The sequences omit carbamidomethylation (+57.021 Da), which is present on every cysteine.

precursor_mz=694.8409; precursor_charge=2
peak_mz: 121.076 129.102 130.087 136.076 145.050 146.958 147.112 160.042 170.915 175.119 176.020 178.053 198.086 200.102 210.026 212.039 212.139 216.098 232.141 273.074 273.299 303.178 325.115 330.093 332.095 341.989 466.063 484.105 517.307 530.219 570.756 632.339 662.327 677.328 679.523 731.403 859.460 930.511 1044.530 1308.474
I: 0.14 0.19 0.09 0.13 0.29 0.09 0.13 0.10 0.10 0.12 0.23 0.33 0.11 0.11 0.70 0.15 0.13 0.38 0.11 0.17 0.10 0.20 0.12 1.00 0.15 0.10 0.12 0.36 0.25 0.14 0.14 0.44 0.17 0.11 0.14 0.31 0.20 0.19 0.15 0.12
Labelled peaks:
175.119	y1 +R
232.141	y2 +G
303.178	y3 +A
517.307	y5 +TL
632.339	y6 +N[+0.9840]
731.403	y7 +V
859.460	y8 +Q
930.511	y9 +A
1044.530	y10 +N
216.098	b2 +TN
530.219	b5 +ENA
198.086	b2-18
Candidate peptides:
1) TNENAQVN[+0.9840]TLAGR - confident
Modified residues: deamidation on N8 | Elemental formula: C55H93N19O23 | Theoretical neutral mass: 1387.6692 Da | Precursor mass error: -1.4 ppm | Intensity explained: 31% | Bonds covered: 10 of 12 | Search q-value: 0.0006 | Taxon: Arabidopsis thaliana

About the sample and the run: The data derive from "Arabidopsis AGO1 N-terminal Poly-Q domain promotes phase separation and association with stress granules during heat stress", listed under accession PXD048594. Sample source (organism): Arabidopsis thaliana. Conditions of this sample: material: seedlings, GFP immunoprecipitate. Proteolysis: trypsin. Analysis was carried out on Q Exactive Plus.